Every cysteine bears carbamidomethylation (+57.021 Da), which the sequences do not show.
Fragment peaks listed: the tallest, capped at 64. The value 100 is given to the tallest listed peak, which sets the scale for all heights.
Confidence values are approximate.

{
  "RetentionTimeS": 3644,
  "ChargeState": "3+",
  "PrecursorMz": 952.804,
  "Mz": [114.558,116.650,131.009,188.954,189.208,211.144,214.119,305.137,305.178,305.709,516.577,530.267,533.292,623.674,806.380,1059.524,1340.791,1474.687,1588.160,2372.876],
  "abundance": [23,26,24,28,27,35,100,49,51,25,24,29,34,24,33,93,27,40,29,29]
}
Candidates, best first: {"MEPIIQPFPGAISPSCAPGVTGDSGLEK with an M+1 precursor": "60%", "anything else": "40%"}
Observed mass: 2855.390 Da (M+1 peak)
Peak assignments: y11++ (530.267), y5 (533.292), y8 (806.380), y11 (1059.524), y15 (1474.687)

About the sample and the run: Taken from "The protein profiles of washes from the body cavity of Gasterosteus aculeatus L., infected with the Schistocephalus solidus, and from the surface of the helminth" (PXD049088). The study covers Gasterosteus aculeatus and Schistocephalus solidus. Sample details: setting: wild-caught, freshwater lake. The proteins were cleaved with trypsin. Which instrument? Q Exactive HF-X.